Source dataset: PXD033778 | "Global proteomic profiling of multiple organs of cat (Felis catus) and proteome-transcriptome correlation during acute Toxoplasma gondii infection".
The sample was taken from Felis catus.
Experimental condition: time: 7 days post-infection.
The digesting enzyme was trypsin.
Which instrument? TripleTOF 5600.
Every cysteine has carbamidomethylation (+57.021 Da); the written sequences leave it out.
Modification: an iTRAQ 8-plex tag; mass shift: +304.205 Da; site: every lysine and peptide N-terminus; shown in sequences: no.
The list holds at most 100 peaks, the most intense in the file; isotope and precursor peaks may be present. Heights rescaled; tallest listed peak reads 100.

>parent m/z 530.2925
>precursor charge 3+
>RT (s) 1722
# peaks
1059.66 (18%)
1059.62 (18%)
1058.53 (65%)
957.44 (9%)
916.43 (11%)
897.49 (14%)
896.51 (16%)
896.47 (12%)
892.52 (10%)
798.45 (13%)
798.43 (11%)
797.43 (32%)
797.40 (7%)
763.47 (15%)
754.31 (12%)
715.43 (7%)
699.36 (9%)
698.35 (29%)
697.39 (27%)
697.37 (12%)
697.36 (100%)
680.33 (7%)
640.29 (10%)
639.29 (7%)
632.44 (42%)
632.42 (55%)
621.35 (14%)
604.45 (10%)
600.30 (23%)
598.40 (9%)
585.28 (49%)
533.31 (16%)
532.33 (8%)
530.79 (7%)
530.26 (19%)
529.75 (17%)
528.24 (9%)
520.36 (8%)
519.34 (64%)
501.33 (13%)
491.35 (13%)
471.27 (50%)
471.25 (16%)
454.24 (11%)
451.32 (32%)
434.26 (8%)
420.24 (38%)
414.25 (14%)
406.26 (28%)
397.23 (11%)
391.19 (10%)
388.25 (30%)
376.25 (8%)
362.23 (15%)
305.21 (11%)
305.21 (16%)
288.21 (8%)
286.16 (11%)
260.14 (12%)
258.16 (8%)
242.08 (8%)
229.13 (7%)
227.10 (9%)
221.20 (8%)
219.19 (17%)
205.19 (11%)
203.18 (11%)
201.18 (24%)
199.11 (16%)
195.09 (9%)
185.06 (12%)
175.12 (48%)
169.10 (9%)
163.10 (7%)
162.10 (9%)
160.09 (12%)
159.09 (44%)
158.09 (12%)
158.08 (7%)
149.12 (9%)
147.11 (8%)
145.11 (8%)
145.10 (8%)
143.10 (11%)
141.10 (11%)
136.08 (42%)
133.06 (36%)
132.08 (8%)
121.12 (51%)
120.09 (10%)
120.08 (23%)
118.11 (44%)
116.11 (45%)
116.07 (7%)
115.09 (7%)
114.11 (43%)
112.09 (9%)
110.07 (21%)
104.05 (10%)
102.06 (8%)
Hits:
1. TLLMEPEGPAAR | confident
Molecular formula: C62[13C]7H117N18[15N]O21S
Matched intensity: 34%
Cleavages seen: 9 of 11
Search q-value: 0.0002
Source protein: Anoctamin (ANO9, A0ABI7W3N2)
Species: Felis catus
Precursor neutral mass: 1587.856 Da
Matched peaks: 104.05 imm M; 112.09 imm R-NH3; 114.11 tag reporter; 116.11 tag reporter; 118.11 tag reporter; 158.09 y1-NH3; 175.12 y1; 229.13 y2-NH3; 305.21 tag ion; 406.26 b1; 414.25 y4; 454.24 y5-NH3; 471.27 y5; 491.35 a2; 501.33 b2-H2O; 519.34 b2; 600.30 y6; 604.45 a3; 632.42 b3; 680.33 y7-NH3; 697.36 y7; 763.47 b4; 892.52 b5; 957.44 y9